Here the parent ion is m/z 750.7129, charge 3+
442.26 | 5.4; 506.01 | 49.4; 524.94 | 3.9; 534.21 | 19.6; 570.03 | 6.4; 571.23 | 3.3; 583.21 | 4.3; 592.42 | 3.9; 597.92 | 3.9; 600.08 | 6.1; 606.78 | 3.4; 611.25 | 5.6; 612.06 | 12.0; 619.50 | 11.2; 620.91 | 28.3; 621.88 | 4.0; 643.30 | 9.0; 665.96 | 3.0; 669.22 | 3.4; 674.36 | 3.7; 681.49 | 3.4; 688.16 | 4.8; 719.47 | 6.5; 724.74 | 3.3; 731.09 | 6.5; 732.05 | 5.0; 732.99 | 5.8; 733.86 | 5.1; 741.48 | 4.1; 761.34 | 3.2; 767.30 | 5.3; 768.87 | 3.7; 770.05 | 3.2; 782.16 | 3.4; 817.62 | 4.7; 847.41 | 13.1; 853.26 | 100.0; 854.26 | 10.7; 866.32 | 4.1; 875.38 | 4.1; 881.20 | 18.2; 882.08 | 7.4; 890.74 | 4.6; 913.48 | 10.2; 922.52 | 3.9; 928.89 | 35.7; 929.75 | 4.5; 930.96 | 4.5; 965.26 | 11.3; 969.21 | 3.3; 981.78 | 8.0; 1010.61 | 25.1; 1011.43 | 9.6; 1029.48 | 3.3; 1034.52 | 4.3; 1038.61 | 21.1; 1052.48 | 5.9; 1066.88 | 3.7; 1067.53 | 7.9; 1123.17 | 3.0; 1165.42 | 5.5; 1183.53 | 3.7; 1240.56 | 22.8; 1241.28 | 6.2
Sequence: DATGAHITVVSMGPPQADDVLR (confidence 99%)
Formula: C95H156N28O33S; Precursor mass error: +2.6 ppm; Intensity explained: 38%; Bonds covered: 7 of 21; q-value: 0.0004; Protein match: Electron transfer flavoprotein small subunit (CPZ25_015215, A0A4P9CAI9); Protein positions: 50-71; Observed mass: 2249.117 Da; Residues whose order the peaks leave open: D1-T8, P15-L21
Peak identities: y8 = 913.48, y9 = 1010.61, y9++ = 506.01, y10 = 1067.53, y10++ = 534.21, y12++ = 643.30, b8 = 767.30, b11 = 1052.48, b12 = 1183.53, b12++ = 592.42, b13 = 1240.56, b13++ = 620.91, b21++ = 1038.61, b11-H2O = 1034.52, b20++ or y19++ = 981.78, y9 isotope = 1011.43

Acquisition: The sample material stems from Eubacterium maltosivorans. Peptides were produced with trypsin as the protease. Acquired on LTQ Orbitrap with CID. Expect fragment mass errors of up to 0.5 m/z.